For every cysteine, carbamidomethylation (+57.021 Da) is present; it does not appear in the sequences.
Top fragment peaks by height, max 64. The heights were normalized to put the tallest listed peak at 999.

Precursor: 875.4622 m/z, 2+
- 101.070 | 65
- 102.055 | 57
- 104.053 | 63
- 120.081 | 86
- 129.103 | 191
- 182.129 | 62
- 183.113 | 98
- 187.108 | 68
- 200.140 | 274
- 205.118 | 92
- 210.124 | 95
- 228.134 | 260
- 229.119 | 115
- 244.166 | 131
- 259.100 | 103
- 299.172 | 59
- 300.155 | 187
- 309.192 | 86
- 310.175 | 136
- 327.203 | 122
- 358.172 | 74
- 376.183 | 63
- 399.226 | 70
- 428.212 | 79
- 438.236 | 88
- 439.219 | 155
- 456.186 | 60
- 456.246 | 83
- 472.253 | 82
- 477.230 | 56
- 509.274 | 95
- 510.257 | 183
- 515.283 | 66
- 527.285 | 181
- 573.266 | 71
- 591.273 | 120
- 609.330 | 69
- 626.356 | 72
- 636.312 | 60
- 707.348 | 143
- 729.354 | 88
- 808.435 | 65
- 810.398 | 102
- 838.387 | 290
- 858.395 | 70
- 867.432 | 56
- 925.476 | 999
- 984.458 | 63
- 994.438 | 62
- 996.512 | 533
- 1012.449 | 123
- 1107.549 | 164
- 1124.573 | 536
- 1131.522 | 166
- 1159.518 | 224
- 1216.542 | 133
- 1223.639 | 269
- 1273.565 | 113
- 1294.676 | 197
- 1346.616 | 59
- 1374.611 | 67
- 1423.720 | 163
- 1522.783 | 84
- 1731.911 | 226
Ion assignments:
  101.070 a1
  102.055 immonium E
  200.140 a2
  210.124 b2-H2O
  228.134 b2
  229.119 VE internal
  299.172 AVQ internal
  300.155 VEA internal
  309.192 b3-H2O
  310.175 b3-NH3
  327.203 b3
  399.226 VVEA internal
  428.212 EAVQ internal
  438.236 b4-H2O
  439.219 b4-NH3
  456.246 b4
  472.253 y4
  509.274 b5-H2O
  510.257 b5-NH3
  527.285 b5
  609.330 b6-NH3
  626.356 b6
  729.354 y6
  925.476 y8
  996.512 y9
  1107.549 y10-NH3
  1124.573 y10
  1223.639 y11
  1294.676 y12
  1423.720 y13
  1522.783 y14
Suggested sequence: QVVEAVQAPVQERPEA 0.99
Formula: C75H124N22O26
Monoisotopic mass: 1748.9057 Da
Intensity explained: 62%
Backbone bonds with an ion: 9 of 15
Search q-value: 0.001
Stretches of unproven order: Q1-V2, P9-V10, Q11-E12, R13-A16

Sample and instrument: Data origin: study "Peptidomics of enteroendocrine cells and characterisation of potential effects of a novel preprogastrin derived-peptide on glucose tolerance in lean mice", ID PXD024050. Material from Mus musculus was analysed. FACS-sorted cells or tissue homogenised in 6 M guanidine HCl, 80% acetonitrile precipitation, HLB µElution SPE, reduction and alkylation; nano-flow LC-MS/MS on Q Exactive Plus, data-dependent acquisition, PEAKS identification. No enzymatic digestion preceded the measurement of these peptides.